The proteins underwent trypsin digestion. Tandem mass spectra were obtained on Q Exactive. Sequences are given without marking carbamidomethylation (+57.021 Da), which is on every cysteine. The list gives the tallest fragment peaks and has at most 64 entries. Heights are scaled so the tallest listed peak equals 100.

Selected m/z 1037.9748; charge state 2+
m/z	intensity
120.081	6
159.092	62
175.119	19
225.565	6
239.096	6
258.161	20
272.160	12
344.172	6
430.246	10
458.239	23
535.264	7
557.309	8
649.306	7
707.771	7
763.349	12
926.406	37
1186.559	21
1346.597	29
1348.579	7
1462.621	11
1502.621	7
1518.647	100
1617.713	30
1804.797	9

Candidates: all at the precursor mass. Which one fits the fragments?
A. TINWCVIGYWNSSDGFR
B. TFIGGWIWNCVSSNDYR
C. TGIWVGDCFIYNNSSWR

Candidate C.

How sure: 0.99
Ion assignments: 120.081 imm. F, 159.092 imm. W, 175.119 y1, 272.160 b3, 344.172 y2-NH3, 430.246 a4, 458.239 b4, 535.264 y4, 557.309 b5, 649.306 y5, 763.349 y6, 926.406 y7, 1186.559 y9, 1346.597 y10, 1518.647 y12, 1617.713 y13